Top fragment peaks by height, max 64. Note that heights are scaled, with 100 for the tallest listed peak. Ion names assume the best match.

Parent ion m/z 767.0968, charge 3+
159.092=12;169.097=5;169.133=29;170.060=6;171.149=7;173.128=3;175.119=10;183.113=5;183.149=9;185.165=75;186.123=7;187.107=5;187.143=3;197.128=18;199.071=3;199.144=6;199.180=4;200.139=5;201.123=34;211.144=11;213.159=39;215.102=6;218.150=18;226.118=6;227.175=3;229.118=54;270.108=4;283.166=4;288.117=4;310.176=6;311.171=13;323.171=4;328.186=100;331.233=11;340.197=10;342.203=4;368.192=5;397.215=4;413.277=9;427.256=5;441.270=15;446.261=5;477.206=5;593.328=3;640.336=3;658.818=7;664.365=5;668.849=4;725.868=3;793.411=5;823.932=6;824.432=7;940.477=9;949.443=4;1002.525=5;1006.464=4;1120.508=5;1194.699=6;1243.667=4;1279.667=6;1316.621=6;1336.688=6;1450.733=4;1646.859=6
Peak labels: {"y2": 218.150, "y3": 331.233, "y4": 446.261, "y5": 593.328, "y6": 664.365, "y7": 793.411, "y8": 940.477, "y11": 1279.667, "y11++": 640.336, "y12": 1336.688, "y12++": 668.849, "y13": 1450.733, "y13++": 725.868, "y15": 1646.859, "y15++": 823.932, "b2": 213.159, "b3": 328.186, "b4": 441.270, "y2-H2O": 200.139, "y2-NH3": 201.123, "b3-H2O": 310.176, "a2": 185.165, "a4": 413.277, "int(PV-CO)": 169.133, "int(IP-CO)": 183.149, "int(VD-CO)": 187.107, "int(PV)": 197.128, "int(IP)": 211.144, "int(VD)": 215.102, "int(DL)": 229.118, "int(PVN)": 311.171, "int(PGK(cam))": 340.197, "int(PVNG)": 368.192, "int(VDLV)": 427.256, "y15++ M+1": 824.432}
Shortlist: {"LVDLVIPVNGPGK(cam)FEAFDLAK": 0.70}
Neutral mass: 2298.269 Da

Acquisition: Cleaved with trypsin. The data were collected using HCD fragmentation.